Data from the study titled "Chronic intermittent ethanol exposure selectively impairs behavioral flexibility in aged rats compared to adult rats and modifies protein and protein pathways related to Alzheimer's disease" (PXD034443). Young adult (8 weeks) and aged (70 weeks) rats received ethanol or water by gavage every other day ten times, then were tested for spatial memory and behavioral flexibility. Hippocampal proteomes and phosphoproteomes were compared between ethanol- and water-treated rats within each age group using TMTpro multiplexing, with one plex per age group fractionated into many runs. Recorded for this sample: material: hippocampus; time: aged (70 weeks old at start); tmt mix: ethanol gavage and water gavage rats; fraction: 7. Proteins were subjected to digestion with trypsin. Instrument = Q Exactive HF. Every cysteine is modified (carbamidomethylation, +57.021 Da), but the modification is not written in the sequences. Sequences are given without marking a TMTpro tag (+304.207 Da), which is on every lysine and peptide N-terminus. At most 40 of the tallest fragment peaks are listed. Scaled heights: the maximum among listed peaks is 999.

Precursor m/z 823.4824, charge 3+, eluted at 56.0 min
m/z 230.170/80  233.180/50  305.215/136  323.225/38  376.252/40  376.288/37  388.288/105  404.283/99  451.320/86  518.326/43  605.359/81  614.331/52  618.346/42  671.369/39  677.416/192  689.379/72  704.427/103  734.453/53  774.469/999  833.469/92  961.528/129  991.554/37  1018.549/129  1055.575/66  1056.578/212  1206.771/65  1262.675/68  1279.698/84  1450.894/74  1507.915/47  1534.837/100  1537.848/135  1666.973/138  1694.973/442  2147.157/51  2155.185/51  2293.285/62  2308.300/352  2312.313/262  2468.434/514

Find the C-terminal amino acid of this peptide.
Lysine, symbol K.

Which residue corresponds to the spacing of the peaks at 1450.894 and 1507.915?
Gap: 57.021 | Match: glycine (G) | Residue mass: 57.021

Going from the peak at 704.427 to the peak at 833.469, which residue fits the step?
The distance between the peaks is 129.042, which fits the residue mass of glutamate (E), 129.043.

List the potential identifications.
VNSVEQGPFKPPEK
Reliability: 99%

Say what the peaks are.
451.320: y1 | 677.416: y3 | 774.469: y4 | 1206.771: y5 | 1450.894: y7 | 1507.915: y8 | 404.283: b1 | 518.326: b2 | 605.359: b3 | 704.427: b4 | 833.469: b5 | 961.528: b6 | 1018.549: b7 | 1262.675: b9 | 1694.973: b10 | 376.288: a1 | 1666.973: a10 | 2468.434: precursor | 734.453: internal-GPFK | 305.215: intact tag

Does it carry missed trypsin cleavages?
Zero missed sites.

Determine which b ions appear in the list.
b1, b2, b3, b4, b5, b6, b7, b9 and b10.